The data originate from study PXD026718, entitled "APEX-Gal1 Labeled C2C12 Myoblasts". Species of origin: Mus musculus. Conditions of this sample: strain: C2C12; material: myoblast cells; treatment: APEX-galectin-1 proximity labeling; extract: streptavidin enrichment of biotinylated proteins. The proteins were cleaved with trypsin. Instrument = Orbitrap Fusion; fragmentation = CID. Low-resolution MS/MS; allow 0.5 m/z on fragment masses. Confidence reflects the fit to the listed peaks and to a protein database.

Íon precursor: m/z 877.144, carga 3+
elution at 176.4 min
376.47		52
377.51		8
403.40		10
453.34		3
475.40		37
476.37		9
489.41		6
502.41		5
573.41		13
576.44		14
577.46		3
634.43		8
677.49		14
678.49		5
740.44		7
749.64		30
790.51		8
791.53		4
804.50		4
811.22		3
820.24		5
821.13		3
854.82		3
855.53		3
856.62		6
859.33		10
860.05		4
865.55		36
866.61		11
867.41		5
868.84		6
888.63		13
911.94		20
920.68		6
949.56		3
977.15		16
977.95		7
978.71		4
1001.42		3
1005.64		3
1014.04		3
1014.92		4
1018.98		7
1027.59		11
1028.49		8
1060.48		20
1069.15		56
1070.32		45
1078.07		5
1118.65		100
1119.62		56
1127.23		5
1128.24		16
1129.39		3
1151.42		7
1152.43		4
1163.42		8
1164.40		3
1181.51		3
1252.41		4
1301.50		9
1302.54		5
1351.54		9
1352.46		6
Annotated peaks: 376.47: y1, 377.51: y1 isotope, 453.34: b2-18, 475.40: y2, 476.37: y2 isotope, 576.44: y3, 577.46: y3 isotope, 634.43: b3, 677.49: y4, 678.49: y4 isotope, 790.51: y5, 791.53: y5 isotope, 804.50: y12-18^2+, 911.94: b14-18^2+ or b14-17^2+, 920.68: b14^2+, 977.15: b15^2+, 1027.59: b16^2+, 1069.15: b17-18^2+, 1078.07: b17^2+, 1118.65: b18-18^2+
Interpretation: [TMT6plex]-QLYPESGFPEDFSILTTVK[TMT6plex], 0.99
Mods: a TMT 6/10/11-plex tag on the N-terminus and a TMT 6/10/11-plex tag on K19
Elemental formula: C117[13C]8H191N23[15N]2O36
Monoisotopic mass: 2628.4093 Da
Intensity explained: 47%
Organism: Mus musculus
Order not shown by the fragments: Q1-Y3, P4-I14